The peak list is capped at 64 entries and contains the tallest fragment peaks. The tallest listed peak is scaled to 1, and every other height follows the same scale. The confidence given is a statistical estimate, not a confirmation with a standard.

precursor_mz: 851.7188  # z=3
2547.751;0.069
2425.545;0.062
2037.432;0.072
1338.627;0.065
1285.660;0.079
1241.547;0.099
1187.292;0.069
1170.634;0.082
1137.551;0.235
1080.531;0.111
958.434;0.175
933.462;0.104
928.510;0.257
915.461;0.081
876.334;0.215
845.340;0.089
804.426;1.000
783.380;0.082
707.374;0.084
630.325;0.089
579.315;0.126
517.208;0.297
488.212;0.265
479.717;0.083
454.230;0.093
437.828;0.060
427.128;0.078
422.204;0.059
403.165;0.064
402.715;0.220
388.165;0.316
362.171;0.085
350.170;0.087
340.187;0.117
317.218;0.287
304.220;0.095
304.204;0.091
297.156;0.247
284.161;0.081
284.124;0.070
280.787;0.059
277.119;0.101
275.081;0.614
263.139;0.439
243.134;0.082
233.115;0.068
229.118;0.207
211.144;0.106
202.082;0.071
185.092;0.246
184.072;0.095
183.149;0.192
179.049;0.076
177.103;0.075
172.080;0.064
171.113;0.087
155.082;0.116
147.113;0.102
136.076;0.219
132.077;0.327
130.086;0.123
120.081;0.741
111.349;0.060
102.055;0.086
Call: NC[+57.0215]IEMGGNPLENSGFEPGAFDGLK
Assignment confidence: 99%
Mods: carbamidomethylation on C2; Formula: C109H165N29O38S2; Calculated mass: 2552.1312 Da; Mass error: +1.3 ppm; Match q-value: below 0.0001; Protein: Biglycan (BGN, P21810); Protein positions: 186-209; Measured neutral mass: 2552.135 Da
Matched peaks: y1 (147.113), y3 (317.218), y5 (579.315), y7 (707.374), y8 (804.426), y8(2+) (402.715), y9 (933.462), y10 (1080.531), y11 (1137.551), y13 (1338.627), b2 (275.081), b3 (388.165), b4 (517.208), b8 (876.334), y1-NH3 (130.086), y9-H2O (915.461), int. PG (155.082), int. GL (171.113), int. PL-CO (183.149), int. NS-H2O (184.072), int. NS (202.082), int. PL (211.144), int. IE (243.134), int. FE (277.119), int. EPG (284.124), int. PLE (340.187), int. C[+57.0215]IE (403.165), int. NPLE (454.230), int. PGAFD (488.212), E immonium (102.055), F immonium (120.081)

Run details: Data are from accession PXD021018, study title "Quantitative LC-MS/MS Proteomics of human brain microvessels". This sample is of Homo sapiens origin. Conditions of this sample: material: brain microvessels; extract: tryptic peptides (FASP). The proteins were cleaved with trypsin. Fragmentation by HCD; spectra measured on Q Exactive HF.